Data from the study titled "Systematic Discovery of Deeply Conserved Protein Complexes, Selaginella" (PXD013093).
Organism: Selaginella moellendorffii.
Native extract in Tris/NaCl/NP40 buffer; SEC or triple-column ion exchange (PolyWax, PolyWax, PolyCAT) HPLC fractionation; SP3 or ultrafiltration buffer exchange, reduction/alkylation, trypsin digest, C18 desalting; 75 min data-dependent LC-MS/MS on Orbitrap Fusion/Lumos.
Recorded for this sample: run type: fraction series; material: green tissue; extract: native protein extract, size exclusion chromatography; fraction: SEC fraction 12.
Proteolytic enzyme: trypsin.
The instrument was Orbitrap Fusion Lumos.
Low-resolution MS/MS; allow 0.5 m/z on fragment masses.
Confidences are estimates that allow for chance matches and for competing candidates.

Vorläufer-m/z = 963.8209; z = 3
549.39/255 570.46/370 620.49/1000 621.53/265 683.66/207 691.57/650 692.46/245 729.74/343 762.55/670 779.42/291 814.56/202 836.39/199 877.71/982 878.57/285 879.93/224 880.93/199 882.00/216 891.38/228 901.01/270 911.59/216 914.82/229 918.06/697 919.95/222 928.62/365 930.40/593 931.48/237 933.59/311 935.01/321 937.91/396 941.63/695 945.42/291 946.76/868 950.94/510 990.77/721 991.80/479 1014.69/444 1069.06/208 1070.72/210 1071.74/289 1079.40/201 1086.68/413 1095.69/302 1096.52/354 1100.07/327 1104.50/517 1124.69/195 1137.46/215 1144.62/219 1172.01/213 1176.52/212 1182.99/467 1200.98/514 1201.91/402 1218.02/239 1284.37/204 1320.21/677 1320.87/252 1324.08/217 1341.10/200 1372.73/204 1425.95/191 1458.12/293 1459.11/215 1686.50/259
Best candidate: LVEDILEESTASAVVEDVLDAAADTVSK (prob. 90%)
Chemical formula: C123H205N29O50
Share of listed intensity explained: 40%
Bonds covered: 11 of 27
Peaks accounted for: {"y5": 549.39, "b5": 570.46, "y6": 620.49, "y6 M+1": 621.53, "b6": 683.66, "y7": 691.57, "y7 M+1": 692.46, "b14 2+": 729.74, "y8": 762.55, "y9": 877.71, "y9 M+1": 878.57, "b17 2+": 901.01, "b8": 941.63, "b18 2+": 950.94, "y10": 990.77, "y10 M+1": 991.80, "y11-H2O": 1071.74, "b21 2+": 1100.07, "y22 2+": 1104.50}